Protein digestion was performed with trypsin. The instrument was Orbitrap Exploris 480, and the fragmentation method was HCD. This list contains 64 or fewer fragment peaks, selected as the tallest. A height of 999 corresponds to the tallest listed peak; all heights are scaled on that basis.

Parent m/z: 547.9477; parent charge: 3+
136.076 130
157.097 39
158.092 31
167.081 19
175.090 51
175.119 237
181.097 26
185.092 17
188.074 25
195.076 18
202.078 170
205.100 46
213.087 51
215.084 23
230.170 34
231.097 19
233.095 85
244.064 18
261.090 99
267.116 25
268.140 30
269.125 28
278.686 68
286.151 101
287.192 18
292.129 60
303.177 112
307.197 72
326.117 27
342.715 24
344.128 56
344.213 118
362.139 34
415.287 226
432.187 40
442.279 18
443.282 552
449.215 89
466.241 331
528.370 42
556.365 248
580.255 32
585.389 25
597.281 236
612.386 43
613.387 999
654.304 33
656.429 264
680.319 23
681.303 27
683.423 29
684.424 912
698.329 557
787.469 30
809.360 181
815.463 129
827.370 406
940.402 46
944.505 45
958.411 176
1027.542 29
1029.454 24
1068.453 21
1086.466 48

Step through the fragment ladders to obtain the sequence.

With m/z 547.9477 and charge 3+, the precursor has a neutral mass of 1640.821 Da.

y fragments, read from the C-terminus, starting with one water and one proton (19.018):
y1 175.119: +156.101 = R
y2 303.177: +128.058 = Q
y3 466.241: +163.064 = Y
y4 597.281: +131.040 = M
y5 698.329: +101.048 = T
y6 827.370: +129.041 = E
y7 958.411: +131.041 = M
y8 1029.454: +71.043 = A
y9 1086.466: +57.012 = G
The gap from the last y ion to the whole peptide (MH+) is 555.36, which corresponds to a gap, not read here

b-ion ladder, read starting at the N-terminus, from a single proton (1.007):
b1 287.192: +286.185 = G with the terminal +229.16
b2 344.213: +57.021 = G
b3 443.282: +99.069 = V
b4 556.365: +113.083 = L/I
b5 613.387: +57.022 = G
b6 684.424: +71.037 = A
b7 815.463: +131.039 = M
b8 944.505: +129.042 = E

The sequence assigned to this spectrum is [TMT6plex]-GGVLGAMETMYQR, and its computed mass is 1640.822 Da. Caveat: nothing in these steps tells L from I.

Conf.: secure, 99%
Labelled peaks: 136.076: Y immonium, 157.097: int. GV, 158.092: y1-NH3, 175.119: y1, 205.100: int. TM-CO, 213.087: int. ET-H2O, 215.084: int. TM-H2O, 230.170: intact tag, 231.097: int. ET, 233.095: int. TM, 261.090: int. ME, 286.151: y2-NH3, 287.192: b1, 292.129: int. YQ, 303.177: y2, 344.128: int. MET-H2O, 344.213: b2, 362.139: int. MET, 415.287: a3, 443.282: b3, 449.215: y3-NH3, 466.241: y3, 528.370: a4, 556.365: b4, 580.255: y4-NH3, 585.389: a5, 597.281: y4, 613.387: b5, 656.429: a6, 680.319: y5-H2O, 681.303: y5-NH3, 684.424: b6, 698.329: y5, 787.469: a7, 809.360: y6-H2O, 815.463: b7, 827.370: y6, 940.402: y7-H2O, 944.505: b8, 958.411: y7, 1027.542: b9-H2O, 1029.454: y8, 1068.453: y9-H2O, 1086.466: y9